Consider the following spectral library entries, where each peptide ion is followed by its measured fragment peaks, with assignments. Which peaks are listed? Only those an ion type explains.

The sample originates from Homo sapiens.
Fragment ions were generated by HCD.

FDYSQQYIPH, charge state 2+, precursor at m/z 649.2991
(101.072,65) "Q immonium"
(110.072,168) "H immonium"
(120.081,653) "F immonium"
(136.076,815) "Y immonium"
(156.077,421) "y1"
(216.099,63) "internal SQ"
(223.108,61) "internal YS-CO"
(235.118,407) "y2-H2O"
(251.103,125) "internal YS"
(253.130,1000) "y2"
(257.125,36) "internal QQ"
(263.103,310) "b2"
(264.136,31) "internal QY-CO"
(279.099,36) "internal DY"
(292.129,39) "internal QY"
(344.157,72) "internal SQQ"
(366.214,91) "y3"
(420.190,27) "internal QQY"
(426.168,48) "b3"
(495.187,31) "b4-H2O"
(507.221,105) "internal YSQQ"
(513.196,29) "b4"
(529.281,51) "y4"
(640.321,43) "y5-NH3"
(657.333,32) "y5"
(768.379,36) "y6-NH3"
(872.427,89) "y7"
(1035.486,34) "y8"
Confidence in the match: firm